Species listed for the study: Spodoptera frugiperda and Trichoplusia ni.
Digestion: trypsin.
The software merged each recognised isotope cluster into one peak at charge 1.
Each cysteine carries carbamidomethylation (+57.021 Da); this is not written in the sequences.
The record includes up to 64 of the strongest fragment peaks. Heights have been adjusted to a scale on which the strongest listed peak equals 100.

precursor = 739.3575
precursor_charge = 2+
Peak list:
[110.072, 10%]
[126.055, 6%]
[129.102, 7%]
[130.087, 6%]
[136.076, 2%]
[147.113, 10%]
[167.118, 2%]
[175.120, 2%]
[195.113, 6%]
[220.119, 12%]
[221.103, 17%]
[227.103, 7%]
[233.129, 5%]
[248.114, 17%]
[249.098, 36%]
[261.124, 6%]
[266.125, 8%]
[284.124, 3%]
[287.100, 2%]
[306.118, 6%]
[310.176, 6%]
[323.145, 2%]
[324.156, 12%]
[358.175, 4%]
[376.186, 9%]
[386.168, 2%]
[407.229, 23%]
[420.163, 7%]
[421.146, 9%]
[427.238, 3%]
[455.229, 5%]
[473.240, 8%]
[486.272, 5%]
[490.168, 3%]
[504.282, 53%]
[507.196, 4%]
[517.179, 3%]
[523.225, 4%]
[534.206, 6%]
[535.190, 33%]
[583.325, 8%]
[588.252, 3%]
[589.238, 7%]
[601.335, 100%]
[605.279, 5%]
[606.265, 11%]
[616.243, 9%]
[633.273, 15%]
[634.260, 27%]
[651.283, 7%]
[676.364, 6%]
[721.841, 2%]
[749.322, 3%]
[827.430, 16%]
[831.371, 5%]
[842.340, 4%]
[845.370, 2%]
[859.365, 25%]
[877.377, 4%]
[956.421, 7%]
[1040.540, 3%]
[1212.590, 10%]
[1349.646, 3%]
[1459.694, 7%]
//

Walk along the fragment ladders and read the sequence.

The precursor ion at m/z 739.3575 carries charge 2+, so its neutral mass is 1476.700 Da.

From the C-terminus, the y series, with water plus one proton (19.018) as its origin:
y1 147.113: +128.095 = K
y2 310.176: +163.063 = Y
y3 407.229: +97.053 = P
y4 504.282: +97.053 = P
y5 601.335: +97.053 = P
y7 827.430: +226.095 = a gap (could be E + P, in either order)
y9 1040.540: +213.110 = a gap (could be G + R, or N + V, in either order)
y11 1212.590: +172.050 = a gap (could be D + G, in either order)
y12 1349.646: +137.056 = H
From the end of the y ladder to the whole peptide (MH+): 128.06 = Q

b fragments, read from the N-terminus, starting with one proton (1.007):
b2 266.125: +265.118 = a gap (could be H + Q, in either order)
b3 323.145: +57.020 = G
b 651.283: +328.138 = an unassigned stretch
b 877.377: +226.094 = a gap (could be E + P, in either order)

b 323.145 plus y 1040.540 differs from the neutral mass plus two protons by 115.03 = D

Combined: QHGD[gap 213.110][gap 226.094]PPPYK. These steps give only the mass of each gap.

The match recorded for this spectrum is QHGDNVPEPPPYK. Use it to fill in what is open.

Gap 213.110 -> NV (213.111)
Gap 226.094 -> PE (226.095)
Total: 1476.700 Da calculated, 1476.700 Da from the precursor.

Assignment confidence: firm
Matched peaks: imm(H) (110.072); y1-H2O (129.102); y1-NH3 (130.087); imm(Y) (136.076); y1 (147.113); internal-PP-CO (167.118); internal-PP (195.113); internal-PE (227.103); internal-PY-CO (233.129); b2-H2O (248.114); b2-NH3 (249.098); internal-PY (261.124); b2 (266.125); internal-GDN (287.100); b3-NH3 (306.118); y2 (310.176); b3 (323.145); internal-PEP (324.156); internal-PPY (358.175); internal-GDNV (386.168); y3 (407.229); b4-H2O (420.163); b4-NH3 (421.146); internal-PPPY (455.229); y4-H2O (486.272); y4 (504.282); b5-H2O (534.206); b5-NH3 (535.190); y5 (601.335); b6-H2O (633.273); b6-NH3 (634.260); b6 (651.283); y7 (827.430); b8-H2O (859.365); b8 (877.377); b9-H2O (956.421); y9 (1040.540); y11 (1212.590); y12 (1349.646)